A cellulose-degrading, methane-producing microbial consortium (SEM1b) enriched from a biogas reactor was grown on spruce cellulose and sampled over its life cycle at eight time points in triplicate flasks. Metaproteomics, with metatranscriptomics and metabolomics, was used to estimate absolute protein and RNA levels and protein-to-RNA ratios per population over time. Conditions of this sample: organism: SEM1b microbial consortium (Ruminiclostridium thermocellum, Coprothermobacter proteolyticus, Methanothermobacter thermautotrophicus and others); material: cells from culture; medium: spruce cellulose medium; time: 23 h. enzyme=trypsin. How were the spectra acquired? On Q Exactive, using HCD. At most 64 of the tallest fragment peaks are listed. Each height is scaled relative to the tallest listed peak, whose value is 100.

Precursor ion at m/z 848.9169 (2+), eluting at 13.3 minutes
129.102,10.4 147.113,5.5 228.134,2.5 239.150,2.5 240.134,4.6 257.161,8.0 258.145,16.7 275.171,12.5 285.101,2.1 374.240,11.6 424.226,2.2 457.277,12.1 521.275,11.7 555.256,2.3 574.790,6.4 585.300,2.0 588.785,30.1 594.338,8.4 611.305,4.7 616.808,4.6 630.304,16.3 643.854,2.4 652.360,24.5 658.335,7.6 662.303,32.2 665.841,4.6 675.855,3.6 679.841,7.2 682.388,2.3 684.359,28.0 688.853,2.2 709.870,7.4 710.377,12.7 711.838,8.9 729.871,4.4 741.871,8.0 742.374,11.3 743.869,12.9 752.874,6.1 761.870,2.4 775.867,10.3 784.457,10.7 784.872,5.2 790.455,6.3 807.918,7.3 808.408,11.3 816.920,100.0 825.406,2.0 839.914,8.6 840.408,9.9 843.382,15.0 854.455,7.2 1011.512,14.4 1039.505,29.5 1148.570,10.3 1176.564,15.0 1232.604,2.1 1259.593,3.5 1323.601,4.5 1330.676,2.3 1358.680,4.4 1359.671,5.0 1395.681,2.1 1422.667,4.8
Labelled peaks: {"816.920": "precursor-CH4SO(2+)", "662.303": "b11(2+)", "588.785": "b10(2+)", "1039.505": "b9", "684.359": "y11(2+)", "652.360": "y11-CH4SO(2+)", "258.145": "y2-NH3", "1176.564": "b10", "843.382": "b7", "1011.512": "a9", "710.377": "y12-CH4SO(2+) iso1", "275.171": "y2", "457.277": "y4-CH4SO", "521.275": "y4", "374.240": "y3", "742.374": "y12(2+) iso1", "129.102": "y1-H2O", "775.867": "b13(2+)", "1148.570": "a10", "840.408": "precursor-NH3(2+)", "711.838": "b12(2+)", "839.914": "precursor-H2O(2+)", "594.338": "y5-CH4SO", "257.161": "y2-H2O", "741.871": "y12(2+)", "658.335": "y5", "709.870": "y12-CH4SO(2+)", "854.455": "y7", "790.455": "y7-CH4SO", "147.113": "y1", "1422.667": "b12", "1323.601": "b11", "1259.593": "b11-CH4SO", "228.134": "VQ internal", "285.101": "HM[+15.9949] internal", "585.300": "b5"}
Putative peptide: VDDVREEPVHM[+15.9949]VQK [90%]
Mods: oxidation on M11
Elemental formula: C71H117N21O25S
Error: -3.4 ppm
Bond coverage: 9 of 13
Observed mass: 1695.819 Da